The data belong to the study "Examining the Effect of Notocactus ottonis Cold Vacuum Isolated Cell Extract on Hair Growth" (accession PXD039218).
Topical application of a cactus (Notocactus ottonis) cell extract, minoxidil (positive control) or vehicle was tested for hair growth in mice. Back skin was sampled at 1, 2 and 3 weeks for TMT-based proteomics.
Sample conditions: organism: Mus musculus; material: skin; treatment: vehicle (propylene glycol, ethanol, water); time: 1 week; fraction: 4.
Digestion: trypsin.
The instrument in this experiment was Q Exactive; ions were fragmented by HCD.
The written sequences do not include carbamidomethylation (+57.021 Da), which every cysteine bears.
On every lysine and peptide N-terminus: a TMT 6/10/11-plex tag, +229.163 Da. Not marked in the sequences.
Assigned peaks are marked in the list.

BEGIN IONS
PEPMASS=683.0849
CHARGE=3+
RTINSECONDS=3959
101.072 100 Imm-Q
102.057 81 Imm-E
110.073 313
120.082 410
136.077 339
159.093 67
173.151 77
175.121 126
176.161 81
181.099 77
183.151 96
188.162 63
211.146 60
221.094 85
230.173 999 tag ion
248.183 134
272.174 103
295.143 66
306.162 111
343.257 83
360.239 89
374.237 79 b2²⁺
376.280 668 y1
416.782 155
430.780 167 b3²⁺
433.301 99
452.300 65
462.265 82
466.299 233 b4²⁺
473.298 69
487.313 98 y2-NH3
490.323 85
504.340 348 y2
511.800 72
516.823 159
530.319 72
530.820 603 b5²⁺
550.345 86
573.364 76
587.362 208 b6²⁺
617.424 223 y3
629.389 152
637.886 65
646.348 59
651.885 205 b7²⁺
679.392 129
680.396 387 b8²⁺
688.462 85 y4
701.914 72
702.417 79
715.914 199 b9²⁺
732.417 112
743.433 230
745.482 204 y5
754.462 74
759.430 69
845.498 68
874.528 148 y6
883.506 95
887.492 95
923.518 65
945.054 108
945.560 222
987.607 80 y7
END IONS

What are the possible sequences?
CKLAELEGALQK
Confidence in the match: confident